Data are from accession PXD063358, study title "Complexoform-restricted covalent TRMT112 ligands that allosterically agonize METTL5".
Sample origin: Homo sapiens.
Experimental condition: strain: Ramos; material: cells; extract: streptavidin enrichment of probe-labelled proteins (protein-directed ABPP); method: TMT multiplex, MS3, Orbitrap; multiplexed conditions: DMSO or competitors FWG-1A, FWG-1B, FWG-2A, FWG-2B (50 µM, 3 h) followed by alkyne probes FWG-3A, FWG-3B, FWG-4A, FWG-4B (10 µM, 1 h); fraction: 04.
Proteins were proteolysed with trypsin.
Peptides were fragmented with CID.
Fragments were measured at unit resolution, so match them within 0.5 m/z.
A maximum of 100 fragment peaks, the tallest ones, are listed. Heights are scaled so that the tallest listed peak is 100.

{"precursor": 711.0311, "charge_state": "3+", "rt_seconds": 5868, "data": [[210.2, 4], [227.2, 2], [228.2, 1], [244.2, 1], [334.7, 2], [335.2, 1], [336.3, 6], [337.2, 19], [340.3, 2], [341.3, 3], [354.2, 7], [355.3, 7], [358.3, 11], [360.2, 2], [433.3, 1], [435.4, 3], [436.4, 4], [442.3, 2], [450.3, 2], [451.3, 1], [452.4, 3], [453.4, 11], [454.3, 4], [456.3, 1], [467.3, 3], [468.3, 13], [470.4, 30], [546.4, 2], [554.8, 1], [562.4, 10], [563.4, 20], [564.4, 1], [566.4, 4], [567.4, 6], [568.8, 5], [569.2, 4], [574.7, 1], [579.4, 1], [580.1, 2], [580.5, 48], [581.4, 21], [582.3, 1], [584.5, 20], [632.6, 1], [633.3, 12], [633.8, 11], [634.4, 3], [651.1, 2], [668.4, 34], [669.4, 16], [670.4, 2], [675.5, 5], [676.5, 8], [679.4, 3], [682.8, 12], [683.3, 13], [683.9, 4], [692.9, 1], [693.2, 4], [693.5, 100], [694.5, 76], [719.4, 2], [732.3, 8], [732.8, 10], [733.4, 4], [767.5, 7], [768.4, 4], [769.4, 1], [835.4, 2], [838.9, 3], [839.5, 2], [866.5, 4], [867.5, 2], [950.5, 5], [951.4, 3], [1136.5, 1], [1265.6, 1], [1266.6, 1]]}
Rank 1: [TMTpro]-QLC[Carbamidomethyl]EDWEVVPEPVAR, probability 90%
Calculated mass: 2130.0740 Da
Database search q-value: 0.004
From protein: Deoxycytidine kinase (DCK, P27707)
Position in protein: 43-57
Protein's organism: Homo sapiens
Residues whose order the peaks leave open: Q1-L2, C3-D5, W6-E7, P10-R15
Labelled peaks:
y6: 668.4
y7: 767.5
y8: 866.5
b2: 546.4
b5: 950.5
b7 2+: 633.3
b8 2+: 683.3
b9 2+: 732.8
y6 isotope: 669.4
y7 isotope: 768.4
y8 isotope: 867.5
b5 isotope: 951.4